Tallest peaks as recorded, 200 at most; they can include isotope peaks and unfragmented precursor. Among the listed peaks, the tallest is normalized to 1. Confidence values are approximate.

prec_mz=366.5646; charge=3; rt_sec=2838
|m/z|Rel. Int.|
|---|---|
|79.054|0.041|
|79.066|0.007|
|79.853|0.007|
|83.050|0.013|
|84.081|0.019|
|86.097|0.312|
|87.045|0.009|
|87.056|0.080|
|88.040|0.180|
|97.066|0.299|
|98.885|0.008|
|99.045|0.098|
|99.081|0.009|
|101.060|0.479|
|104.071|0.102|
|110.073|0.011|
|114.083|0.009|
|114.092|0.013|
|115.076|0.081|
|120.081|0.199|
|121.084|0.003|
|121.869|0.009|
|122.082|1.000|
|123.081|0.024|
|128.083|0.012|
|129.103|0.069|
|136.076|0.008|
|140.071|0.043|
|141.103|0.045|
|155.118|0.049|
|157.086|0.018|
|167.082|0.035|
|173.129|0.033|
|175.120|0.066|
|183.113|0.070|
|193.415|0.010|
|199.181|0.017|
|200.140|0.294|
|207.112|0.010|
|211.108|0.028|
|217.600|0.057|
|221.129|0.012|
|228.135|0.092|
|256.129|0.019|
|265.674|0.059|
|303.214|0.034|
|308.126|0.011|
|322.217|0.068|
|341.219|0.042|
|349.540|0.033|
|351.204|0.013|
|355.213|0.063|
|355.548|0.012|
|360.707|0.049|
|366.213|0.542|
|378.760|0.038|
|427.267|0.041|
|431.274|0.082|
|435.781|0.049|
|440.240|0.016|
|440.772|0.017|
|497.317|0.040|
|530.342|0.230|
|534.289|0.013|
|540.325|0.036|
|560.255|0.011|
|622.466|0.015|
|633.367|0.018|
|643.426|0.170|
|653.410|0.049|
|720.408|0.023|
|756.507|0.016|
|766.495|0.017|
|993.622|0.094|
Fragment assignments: y1 = 175.12, y2 = 303.21, y3 = 431.27, y4 = 530.34, y4^2 = 265.67, y5 = 643.43, y5^2 = 322.22, y6 = 756.51, y6^2 = 378.76, y7^2 = 435.78, b2 = 228.14, y7-NH3^2 = 427.27, b2-NH3 = 211.11, a1 = 87.06, a2 = 200.14, internal INL = 341.22, Imm-K-NH3 = 84.08, Imm-L/I = 86.10
Suggested sequence: NINLIVQKR
Reliability: very strong, 99%
Modifications: none; Molecular formula: C48H88N16O13; Error: +0.3 ppm; Intensity explained: 29%; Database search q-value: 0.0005; Observed mass: 1096.672 Da; Stretches of unproven order: N1-I2

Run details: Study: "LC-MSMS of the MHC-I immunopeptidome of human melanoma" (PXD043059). Material from Homo sapiens was analysed. The sample: extract: MHC class I immunoprecipitated peptides. The experiment did not involve protease digestion of the sample. Spectra from orbitrap.